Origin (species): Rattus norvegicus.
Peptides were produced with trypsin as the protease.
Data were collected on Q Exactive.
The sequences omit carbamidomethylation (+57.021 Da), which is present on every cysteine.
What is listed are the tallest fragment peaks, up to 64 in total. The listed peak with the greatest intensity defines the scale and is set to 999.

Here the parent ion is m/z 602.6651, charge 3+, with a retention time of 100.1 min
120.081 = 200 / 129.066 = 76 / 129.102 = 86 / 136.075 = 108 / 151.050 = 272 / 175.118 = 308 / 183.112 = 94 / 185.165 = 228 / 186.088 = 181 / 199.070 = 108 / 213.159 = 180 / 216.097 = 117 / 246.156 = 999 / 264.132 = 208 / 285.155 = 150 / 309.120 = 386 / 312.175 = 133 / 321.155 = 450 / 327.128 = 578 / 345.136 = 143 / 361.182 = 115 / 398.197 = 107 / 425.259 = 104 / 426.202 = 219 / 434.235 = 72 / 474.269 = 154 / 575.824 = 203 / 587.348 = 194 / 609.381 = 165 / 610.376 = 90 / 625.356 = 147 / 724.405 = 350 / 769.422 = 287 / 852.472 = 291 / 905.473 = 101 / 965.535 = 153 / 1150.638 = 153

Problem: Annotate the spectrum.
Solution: 175.12: y1 | 246.16: y2 | 361.18: y3 | 474.27: y4 | 587.35: y5 | 724.41: y6 | 852.47: y7 | 965.54: y8 | 1150.64: y10 | 575.82: y10++ | 625.36: y11++ | 345.14: b3 | 199.07: b2-H2O | 327.13: b3-H2O | 426.20: b4-H2O | 185.17: int VL-CO | 186.09: int GQ | 213.16: int VL | 216.10: int SQ | 285.16: int VGQ

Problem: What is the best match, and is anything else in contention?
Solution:
1. ESQVLVGQIQHLLDAR: confident, 99%

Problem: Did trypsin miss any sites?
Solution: There are none.

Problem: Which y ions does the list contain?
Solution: y1, y2, y3, y4, y5, y6, y7, y8, y10 and y11.

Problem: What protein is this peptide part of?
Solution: Legumain (Lgmn, Q9R0J8), residues 329 to 344.